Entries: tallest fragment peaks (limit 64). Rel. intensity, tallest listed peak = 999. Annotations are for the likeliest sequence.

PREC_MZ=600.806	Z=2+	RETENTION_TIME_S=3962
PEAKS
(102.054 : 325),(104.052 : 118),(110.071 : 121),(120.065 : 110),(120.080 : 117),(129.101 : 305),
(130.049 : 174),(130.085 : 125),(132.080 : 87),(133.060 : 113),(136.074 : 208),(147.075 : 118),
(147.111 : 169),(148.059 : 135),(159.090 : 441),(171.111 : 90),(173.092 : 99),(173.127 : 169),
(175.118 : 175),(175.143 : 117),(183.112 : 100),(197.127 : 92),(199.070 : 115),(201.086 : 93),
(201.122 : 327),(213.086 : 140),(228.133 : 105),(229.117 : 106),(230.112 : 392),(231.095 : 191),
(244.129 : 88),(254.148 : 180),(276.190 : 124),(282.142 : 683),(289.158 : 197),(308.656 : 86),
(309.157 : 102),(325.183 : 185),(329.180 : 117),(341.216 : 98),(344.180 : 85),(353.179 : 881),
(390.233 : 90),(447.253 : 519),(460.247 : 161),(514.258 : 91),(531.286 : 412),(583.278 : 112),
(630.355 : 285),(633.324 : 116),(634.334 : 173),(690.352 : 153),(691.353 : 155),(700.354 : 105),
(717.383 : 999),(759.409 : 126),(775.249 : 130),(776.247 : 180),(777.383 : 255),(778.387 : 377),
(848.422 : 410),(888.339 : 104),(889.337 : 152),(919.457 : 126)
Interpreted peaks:
y1 +K: 147.111
y4 +NQA: 460.247
y5 +A: 531.286
y6 +V: 630.355
y7 +S: 717.383
y8 +M: 848.422
y9 +A: 919.457
b3 +[Gln->pyro-Glu]-QAV: 282.142
b4 +A: 353.179
y1-H2O: 129.101
y1-NH3: 130.085
y2-NH3: 201.122
y3-NH3: 329.180
y5-NH3: 514.258
y7-NH3: 700.354
a3: 254.148
a4: 325.183
immonium M: 104.052
Call: [Gln->pyro-Glu]-QAVAMSVANQAK (99%)
Calculated mass: 1199.5969 Da
Matched intensity: 44%
Bond coverage: 7 of 11
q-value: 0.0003
Protein match: ABC transporter substrate-binding protein (GXM18_23320, A0ABX6JDH6)
Position in protein: 404-415
Organism: Blautia producta
Order not fixed by the main ion series: Q1-V3, N9-A11

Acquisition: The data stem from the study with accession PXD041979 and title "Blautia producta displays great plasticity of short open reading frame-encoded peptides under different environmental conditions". The sample originates from Blautia producta ATCC 27340 = DSM 2950. Sample details: strain: DSM 2950; genome: CP039126; material: cells; time: exponential phase; medium: YCFA; extract: low-molecular-weight fraction, basic depletion (ACN/TEAB). Digested with trypsin. Which fragmentation method? HCD.